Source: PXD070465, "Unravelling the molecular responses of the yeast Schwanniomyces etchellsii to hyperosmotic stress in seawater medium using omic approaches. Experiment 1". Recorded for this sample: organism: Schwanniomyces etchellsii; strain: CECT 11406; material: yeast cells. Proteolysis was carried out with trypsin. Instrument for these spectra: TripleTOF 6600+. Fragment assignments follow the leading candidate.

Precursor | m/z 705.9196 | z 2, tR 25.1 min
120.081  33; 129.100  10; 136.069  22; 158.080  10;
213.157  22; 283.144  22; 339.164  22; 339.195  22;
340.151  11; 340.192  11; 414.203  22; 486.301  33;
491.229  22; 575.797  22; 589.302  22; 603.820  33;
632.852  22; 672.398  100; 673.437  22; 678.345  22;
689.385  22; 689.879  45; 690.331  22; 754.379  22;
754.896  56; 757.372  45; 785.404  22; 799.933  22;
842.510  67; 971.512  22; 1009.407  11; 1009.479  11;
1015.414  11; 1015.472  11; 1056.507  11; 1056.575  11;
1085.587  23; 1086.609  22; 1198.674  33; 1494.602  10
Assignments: 486.301 y4 | 672.398 y6 +SV | 842.510 y8 +GI | 1085.587 y10 +NE | 1198.674 y11 +L | 213.157 b2 +VL
Interpretation: VLLNEGISVTPLR (90%)
Modifications: none | Elemental formula: C63H111N17O19 | Calculated mass: 1409.8242 Da | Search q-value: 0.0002 | Neutral mass: 1409.825 Da